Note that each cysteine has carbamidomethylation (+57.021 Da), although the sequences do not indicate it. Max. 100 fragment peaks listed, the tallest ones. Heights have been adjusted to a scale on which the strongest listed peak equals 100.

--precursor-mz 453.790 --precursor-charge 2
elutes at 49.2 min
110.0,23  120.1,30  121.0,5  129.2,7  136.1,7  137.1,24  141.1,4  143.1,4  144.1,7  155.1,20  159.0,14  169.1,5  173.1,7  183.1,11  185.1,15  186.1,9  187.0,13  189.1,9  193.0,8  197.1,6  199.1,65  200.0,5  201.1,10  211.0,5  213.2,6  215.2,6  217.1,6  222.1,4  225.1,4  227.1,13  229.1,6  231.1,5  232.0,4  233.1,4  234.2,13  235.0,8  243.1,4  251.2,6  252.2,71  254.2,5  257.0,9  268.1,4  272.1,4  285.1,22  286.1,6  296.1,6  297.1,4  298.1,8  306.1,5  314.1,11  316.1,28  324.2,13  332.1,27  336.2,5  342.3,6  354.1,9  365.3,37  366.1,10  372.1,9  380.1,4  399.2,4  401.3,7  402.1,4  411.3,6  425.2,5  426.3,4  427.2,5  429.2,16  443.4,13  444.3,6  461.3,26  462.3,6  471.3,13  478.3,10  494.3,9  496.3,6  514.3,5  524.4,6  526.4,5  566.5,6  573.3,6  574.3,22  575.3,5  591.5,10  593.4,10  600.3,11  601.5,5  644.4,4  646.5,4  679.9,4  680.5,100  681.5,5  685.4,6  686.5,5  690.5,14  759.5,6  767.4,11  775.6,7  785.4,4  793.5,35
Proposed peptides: {"ILSVELPK(+8)": "high, 99%"}
Modifications: a heavy SILAC label on K8
Chemical formula: C36[13C]6H75N7[15N]2O12
Theoretical neutral mass: 905.5677 Da
Explained intensity: 39%
Bonds covered: 7 of 7
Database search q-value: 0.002
Source protein: DNA replication complex GINS protein PSF3 (GINS3, Q9BRX5)
Species: Homo sapiens
Neutral mass: 905.565 Da
Order not fixed by the main ion series: none
Peaks accounted for: 137.1 y1-H2O; 155.1 y1; 199.1 a2; 227.1 b2; 234.2 y2-H2O; 252.2 y2; 296.1 b3-H2O; 314.1 b3; 365.3 y3; 366.1 y3+i; 494.3 y4; 524.4 b5-H2O; 593.4 y5; 680.5 y6; 681.5 y6+i; 775.6 y7-H2O; 793.5 y7

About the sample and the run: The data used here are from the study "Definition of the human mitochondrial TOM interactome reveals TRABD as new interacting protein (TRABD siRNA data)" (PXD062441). The analysed material came from Homo sapiens. Sample conditions: strain: HEK293 Flp-In T-REx; material: whole cell lysate; medium: SILAC DMEM high glucose with 10% dialyzed FBS; time: 72 h after siRNA transfection; silac mix: TRABD siRNA versus non-targeting siRNA. The peptides result from digestion with trypsin. The fragmentation method was HCD, and the measurements were made on Orbitrap Ascend. Fragments were measured at unit resolution, so match them within 0.5 m/z.